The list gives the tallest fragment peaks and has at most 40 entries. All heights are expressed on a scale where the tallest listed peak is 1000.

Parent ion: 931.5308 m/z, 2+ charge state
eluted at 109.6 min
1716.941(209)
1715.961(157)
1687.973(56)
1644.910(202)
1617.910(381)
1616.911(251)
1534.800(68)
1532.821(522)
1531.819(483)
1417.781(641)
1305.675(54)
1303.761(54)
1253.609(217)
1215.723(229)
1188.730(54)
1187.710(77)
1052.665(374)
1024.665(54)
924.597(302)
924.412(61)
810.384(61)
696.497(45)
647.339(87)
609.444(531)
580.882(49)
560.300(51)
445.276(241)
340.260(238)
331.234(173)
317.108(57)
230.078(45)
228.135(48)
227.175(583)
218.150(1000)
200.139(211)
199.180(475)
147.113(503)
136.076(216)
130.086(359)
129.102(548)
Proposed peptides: {"ILLLRPAFQYSDNIAK": "99%"}
Precursor error: +0.5 ppm | Bond coverage: 11 of 15 | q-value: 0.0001 | Measured neutral mass: 1861.047 Da | Residues the ladder does not order: L4-R5, P6-F8
Identified fragments: 129.102 y1-H2O, 130.086 y1-NH3, 136.076 imm Y, 147.113 y1, 199.180 a2, 200.139 y2-H2O, 218.150 y2, 227.175 b2, 228.135 NI internal, 230.078 DN internal, 317.108 SDN internal, 331.234 y3, 340.260 b3, 445.276 y4, 560.300 y5, 609.444 b5, 647.339 y6, 924.597 b8, 1024.665 a9, 1052.665 b9, 1215.723 b10, 1253.609 y11, 1417.781 b12, 1531.819 b13, 1532.821 b13 iso1, 1616.911 a14, 1617.910 a14 iso1, 1644.910 b14, 1715.961 b15

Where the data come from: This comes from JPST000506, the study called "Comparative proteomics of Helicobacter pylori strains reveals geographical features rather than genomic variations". Recorded for this sample: organism: Helicobacter pylori. Digest: trypsin.